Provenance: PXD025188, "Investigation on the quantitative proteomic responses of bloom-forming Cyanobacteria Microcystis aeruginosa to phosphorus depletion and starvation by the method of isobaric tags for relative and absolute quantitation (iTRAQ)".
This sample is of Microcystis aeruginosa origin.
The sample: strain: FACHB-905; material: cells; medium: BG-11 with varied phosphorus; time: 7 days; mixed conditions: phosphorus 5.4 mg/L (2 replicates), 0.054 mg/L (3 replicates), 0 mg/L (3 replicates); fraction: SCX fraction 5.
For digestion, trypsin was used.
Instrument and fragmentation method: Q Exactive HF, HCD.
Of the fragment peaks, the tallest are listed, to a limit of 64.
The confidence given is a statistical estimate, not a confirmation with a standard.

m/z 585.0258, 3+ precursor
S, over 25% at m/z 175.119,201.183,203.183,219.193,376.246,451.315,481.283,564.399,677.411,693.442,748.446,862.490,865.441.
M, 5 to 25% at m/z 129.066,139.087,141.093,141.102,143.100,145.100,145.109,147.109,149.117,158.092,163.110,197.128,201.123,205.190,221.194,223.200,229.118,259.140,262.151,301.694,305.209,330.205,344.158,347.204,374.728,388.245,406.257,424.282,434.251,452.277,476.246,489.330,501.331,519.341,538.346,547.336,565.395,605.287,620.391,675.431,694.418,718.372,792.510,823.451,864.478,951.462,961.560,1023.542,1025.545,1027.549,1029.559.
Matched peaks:
ion	m/z
intact tag	305.209
y4-NH3(2+)	388.245
b1	406.257
y1	451.315
b2-H2O	501.331
b2	519.341
y2	564.399
b3	620.391
y3-H2O	675.431
b4	677.411
y3	693.442
b5	748.446
y4	792.510
b6	862.490
b7	961.560
What it could be:
#1 (+304.21)-TLTGANVVELK(+304.21)	99%
Chemical formula: C64[13C]14H137N19[15N]2O23
Theoretical neutral mass: 1752.0607 Da
Intensity explained: 35%
Bonds covered: 10 of 10
Residues whose order the peaks leave open: none